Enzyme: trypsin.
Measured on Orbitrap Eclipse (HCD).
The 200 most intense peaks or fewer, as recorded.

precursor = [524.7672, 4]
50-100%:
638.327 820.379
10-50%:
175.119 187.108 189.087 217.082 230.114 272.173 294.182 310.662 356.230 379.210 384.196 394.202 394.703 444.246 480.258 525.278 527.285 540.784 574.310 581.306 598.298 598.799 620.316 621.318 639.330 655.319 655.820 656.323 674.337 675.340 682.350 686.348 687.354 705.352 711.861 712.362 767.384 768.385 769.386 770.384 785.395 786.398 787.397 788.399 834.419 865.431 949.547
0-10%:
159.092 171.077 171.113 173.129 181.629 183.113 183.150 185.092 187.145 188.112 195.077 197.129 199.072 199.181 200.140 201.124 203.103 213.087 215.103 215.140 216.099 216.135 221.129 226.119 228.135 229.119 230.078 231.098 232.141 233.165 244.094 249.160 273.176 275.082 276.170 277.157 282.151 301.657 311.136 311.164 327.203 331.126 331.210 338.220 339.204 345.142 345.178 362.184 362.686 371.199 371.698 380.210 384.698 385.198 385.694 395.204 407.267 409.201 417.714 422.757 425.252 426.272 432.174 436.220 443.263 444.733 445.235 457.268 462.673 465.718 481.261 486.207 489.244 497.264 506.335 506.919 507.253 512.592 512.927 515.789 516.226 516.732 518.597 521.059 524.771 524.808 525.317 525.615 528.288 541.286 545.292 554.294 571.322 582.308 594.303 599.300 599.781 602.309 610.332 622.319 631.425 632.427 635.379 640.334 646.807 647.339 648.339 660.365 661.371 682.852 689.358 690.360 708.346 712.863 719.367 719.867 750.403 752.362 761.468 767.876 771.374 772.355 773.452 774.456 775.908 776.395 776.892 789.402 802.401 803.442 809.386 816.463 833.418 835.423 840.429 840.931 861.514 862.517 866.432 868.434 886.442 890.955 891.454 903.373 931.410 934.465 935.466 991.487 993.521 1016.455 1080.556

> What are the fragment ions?
294.182 [y2] | 407.267 [y3] | 506.335 [y4] | 635.379 [y5] | 750.403 [y6] | 865.431 [y7] | 993.521 [y8] | 497.264 [y8 2+] | 1080.556 [y9] | 540.784 [y9 2+] | 598.298 [y10 2+] | 655.319 [y11 2+] | 711.861 [y12 2+] | 216.135 [b2] | 345.178 [b3] | 444.246 [b4] | 545.292 [b5] | 674.337 [b6] | 276.170 [y2-H2O] | 277.157 [y2-NH3] | 646.807 [y11-NH3 2+] | 767.384 [y13-H2O 2+] | 767.876 [y13-NH3 2+] | 527.285 [b5-H2O] | 528.288 [b5-H2O isotope] | 541.286 [y9 2+ isotope] | 598.799 [y10 2+ isotope] | 599.300 [y10 2+ 2nd isotope] | 655.820 [y11 2+ isotope] | 656.323 [y11 2+ 2nd isotope] | 675.340 [b6 isotope] | 712.362 [y12 2+ isotope] | 712.863 [y12 2+ 2nd isotope] | 866.432 [y7 isotope]

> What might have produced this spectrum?
KSEVTEINDSKDDEVIFK (very strong, 99%)

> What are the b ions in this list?
b2, b3, b4, b5 and b6.